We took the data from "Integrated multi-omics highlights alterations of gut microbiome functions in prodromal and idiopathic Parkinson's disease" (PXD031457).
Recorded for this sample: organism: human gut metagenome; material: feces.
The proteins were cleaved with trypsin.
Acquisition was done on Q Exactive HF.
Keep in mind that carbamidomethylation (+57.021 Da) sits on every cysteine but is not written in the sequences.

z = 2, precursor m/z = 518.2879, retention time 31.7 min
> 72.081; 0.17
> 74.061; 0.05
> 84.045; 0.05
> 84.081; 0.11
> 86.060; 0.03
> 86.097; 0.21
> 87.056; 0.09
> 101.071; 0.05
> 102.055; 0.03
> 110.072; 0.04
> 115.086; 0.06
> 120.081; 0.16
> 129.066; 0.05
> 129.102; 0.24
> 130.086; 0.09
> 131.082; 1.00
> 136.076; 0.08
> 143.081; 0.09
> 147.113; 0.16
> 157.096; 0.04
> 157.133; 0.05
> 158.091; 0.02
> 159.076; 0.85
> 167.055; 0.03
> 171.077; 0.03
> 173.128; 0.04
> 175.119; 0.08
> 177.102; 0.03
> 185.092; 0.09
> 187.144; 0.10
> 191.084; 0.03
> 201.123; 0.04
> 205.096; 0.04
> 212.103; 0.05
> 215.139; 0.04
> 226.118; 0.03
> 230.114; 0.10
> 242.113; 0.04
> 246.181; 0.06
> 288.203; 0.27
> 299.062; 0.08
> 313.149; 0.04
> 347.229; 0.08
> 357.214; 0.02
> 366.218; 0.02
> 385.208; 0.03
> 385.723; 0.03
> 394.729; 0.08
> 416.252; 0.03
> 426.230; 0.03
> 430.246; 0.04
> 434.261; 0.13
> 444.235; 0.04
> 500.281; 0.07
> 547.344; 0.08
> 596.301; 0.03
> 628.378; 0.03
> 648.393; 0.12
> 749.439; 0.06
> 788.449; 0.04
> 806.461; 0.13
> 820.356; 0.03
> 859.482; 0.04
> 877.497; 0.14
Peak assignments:
immonium V: 72.081
immonium T: 74.061
immonium K-17: 84.081
immonium L/I: 86.097
int. AG-28: 101.071
int. AA-28: 115.086
int. AG: 129.066
y1-18: 129.102
y1-17: 130.086
a2: 131.082
int. AA: 143.081
y1: 147.113
b2: 159.076
int. LS-28: 173.128
int. TL-28: 187.144
int. LS: 201.123
b3-18: 212.103
int. TL: 215.139
b3: 230.114
y2: 246.181
y3: 347.229
y7-18(2+): 366.218
y8-18(2+): 394.729
y4-18: 416.252
y9-18(2+): 430.246
y4: 434.261
y5: 547.344
y6: 648.393
y7: 749.439
y8-18: 788.449
y8: 806.461
y9-18: 859.482
y9: 877.497
Candidates, best first:
- SAAGTTLSTVK (99%)
Chemical formula: C43H78N12O17
Mass error: +0.4 ppm
Intensity explained: 73%
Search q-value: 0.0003